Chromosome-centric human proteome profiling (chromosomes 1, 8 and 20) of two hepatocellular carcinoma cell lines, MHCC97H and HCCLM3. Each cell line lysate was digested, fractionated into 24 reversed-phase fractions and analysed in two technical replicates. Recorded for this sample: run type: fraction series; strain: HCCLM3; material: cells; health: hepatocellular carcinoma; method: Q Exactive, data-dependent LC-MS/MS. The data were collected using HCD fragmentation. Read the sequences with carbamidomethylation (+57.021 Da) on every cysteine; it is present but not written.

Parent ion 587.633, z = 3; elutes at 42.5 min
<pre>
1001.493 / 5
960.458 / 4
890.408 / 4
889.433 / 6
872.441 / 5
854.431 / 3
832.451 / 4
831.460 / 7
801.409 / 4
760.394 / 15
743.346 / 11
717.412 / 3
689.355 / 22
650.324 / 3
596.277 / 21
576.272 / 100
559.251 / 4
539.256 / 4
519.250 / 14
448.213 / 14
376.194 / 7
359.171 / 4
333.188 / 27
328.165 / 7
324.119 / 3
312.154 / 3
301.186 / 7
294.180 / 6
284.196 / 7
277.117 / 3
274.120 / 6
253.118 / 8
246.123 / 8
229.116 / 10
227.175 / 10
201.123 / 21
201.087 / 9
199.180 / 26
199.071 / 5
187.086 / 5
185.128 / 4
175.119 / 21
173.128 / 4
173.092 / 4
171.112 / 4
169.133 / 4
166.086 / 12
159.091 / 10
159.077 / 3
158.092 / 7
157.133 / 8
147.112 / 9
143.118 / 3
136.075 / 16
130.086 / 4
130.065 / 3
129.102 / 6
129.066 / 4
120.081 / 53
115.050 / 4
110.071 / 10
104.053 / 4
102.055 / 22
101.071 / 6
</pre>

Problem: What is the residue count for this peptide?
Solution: 18 amino acid residues.

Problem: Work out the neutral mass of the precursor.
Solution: Neutral mass: 1759.877 Da; formula: (m/z − 1.00728) × 3.

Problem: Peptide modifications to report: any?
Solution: No, nothing to report.

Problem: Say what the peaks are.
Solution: 175.119: y1 +R | 333.188: y3 +SA | 448.213: y4 +D | 519.250: y5 +A | 576.272: y6 +G | 689.355: y7 +I | 760.394: y8 +A | 889.433: y9 +E | 227.175: b2 +LL | 284.196: b3 +G | 801.409: b8 | 872.441: b9 +A | 1001.493: b10 +E | 158.092: y1-NH3 | 559.251: y6-NH3 | 854.431: b9-H2O | 199.180: a2 | 101.071: int. GA-CO | 129.066: int. GA | 143.118: int. LG-CO | 157.133: int. AI-CO | 159.077: int. SA | 171.112: int. LG | 173.092: int. EA-CO | 173.128: int. LS-CO | 185.128: int. AI | 201.087: int. EA | 201.123: int. LS | 359.171: int. LGMG | 102.055: immonium E | 104.053: immonium M

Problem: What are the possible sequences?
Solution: LLGMGLSEAEAIGADSAR
Certainty: confident

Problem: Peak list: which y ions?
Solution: y1, y3, y4, y5, y6, y7, y8 and y9.